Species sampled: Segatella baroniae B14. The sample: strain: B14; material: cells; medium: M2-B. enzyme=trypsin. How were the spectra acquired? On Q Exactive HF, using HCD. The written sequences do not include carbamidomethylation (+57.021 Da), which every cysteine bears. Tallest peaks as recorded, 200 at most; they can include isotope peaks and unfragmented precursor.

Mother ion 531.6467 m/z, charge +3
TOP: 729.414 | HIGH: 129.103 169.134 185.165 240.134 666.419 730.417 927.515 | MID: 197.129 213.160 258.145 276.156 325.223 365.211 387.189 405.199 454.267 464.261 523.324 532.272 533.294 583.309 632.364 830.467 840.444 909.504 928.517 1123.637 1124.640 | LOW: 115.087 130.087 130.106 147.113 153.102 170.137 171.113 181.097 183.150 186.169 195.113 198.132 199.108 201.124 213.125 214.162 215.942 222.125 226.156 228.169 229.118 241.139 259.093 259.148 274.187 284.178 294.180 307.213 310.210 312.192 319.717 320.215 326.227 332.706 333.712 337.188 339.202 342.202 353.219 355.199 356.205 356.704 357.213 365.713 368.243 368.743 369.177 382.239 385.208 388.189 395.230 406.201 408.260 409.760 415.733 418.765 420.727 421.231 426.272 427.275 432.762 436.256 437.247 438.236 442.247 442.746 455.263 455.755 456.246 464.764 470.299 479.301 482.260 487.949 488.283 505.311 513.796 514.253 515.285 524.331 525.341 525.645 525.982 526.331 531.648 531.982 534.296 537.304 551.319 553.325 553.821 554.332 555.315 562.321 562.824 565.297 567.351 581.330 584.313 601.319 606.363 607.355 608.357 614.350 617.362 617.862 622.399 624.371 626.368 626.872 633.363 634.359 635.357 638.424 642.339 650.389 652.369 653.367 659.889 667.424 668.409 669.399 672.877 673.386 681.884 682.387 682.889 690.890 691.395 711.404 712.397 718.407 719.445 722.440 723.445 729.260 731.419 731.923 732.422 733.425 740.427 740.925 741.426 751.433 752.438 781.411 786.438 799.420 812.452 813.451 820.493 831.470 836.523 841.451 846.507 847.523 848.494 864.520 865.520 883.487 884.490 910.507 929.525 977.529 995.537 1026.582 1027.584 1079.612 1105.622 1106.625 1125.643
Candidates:
  IVEKPVPTPVKEEK, probability 99%
PTMs: none
Theoretical neutral mass: 1591.9185 Da
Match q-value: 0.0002
Protein match: Major outer membrane protein OmpA (PBR_1963, D8DWD3)
Position in protein: 251-264
Taxon: Segatella baroniae
Stretches of unproven order: none
Fragment ions:
y1-H2O+: 129.103
y1-NH3+: 130.087
y1-H2O+ M+1: 130.106
y1+: 147.113
internal PV-CO: 169.134
internal PV-CO M+1: 170.137
internal PT-CO: 171.113
internal PT-H2O: 181.097
a2+: 185.165
a2+ M+1: 186.169
internal PV: 197.129
internal PV M+1: 198.132
internal PT: 199.108
internal VE-CO: 201.124
b2+: 213.160
b2+ M+1: 214.162
internal KP: 226.156
internal VK: 228.169
internal VE: 229.118
y2-H2O+: 258.145
internal EE: 259.093
y2-H2O+ M+1: 259.148
y2+: 276.156
b5++: 284.178
internal PVP: 294.180
internal KPV: 325.223
internal KPV M+1: 326.227
internal EKP-H2O: 337.188
internal VEK-H2O: 339.202
b3+: 342.202
internal EKP: 355.199
internal EKP M+1: 356.205
internal VEK: 357.213
y6++: 365.211
y6++ M+1: 365.713
b7++: 382.239
y3-H2O+: 387.189
y3-H2O+ M+1: 388.189
internal PVPT: 395.230
y3+: 405.199
y3+ M+1: 406.201
y7++: 415.733
internal TPVK: 426.272
internal TPVK M+1: 427.275
b8++: 432.762
internal VEKP: 454.267
y8++: 464.261
y8++ M+1: 464.764
b4+: 470.299
y9++: 513.796
y4-H2O+: 515.285
internal PTPVK: 523.324
internal PTPVK M+1: 524.331
p-H2O+++: 525.645
p-H2O+++ M+1: 525.982
p+++: 531.648
p+++ M+1: 531.982
y4+: 533.294
y4+ M+1: 534.296
y10++: 562.321
y10++ M+1: 562.824
b5+: 567.351
internal PVKEE: 583.309
internal PVKEE M+1: 584.313
y5-H2O+: 614.350
y11-H2O++: 617.362
y11-H2O++ M+1: 617.862
y11++: 626.368
y11++ M+1: 626.872
y5+: 632.364
y5+ M+1: 633.363
a6+: 638.424
b12-H2O++: 650.389
internal PTPVKE: 652.369
internal PTPVKE M+1: 653.367
b6+: 666.419
b6+ M+1: 667.424
y12-H2O++: 681.884
y12-H2O++ M+1: 682.387
y12-H2O++ M+2: 682.889
y12++: 690.890
y12++ M+1: 691.395
y6-H2O+: 711.404
y6+: 729.414
y6+ M+1: 730.417
y6+ M+2: 731.419
y6+ M+3: 732.422
y13++: 740.427
y13++ M+1: 740.925
y13++ M+2: 741.426
y7-H2O+: 812.452
y7-H2O+ M+1: 813.451
y7+: 830.467
y7+ M+1: 831.470
a8+: 836.523
b8-H2O+: 846.507
b8+: 864.520
b8+ M+1: 865.520
y8-H2O+: 909.504
y8-H2O+ M+1: 910.507
y8+: 927.515
y8+ M+1: 928.517
y8+ M+2: 929.525
y9+: 1026.582
y9+ M+1: 1027.584
y10-H2O+: 1105.622
y10-H2O+ M+1: 1106.625
y10+: 1123.637
y10+ M+1: 1124.640
y10+ M+2: 1125.643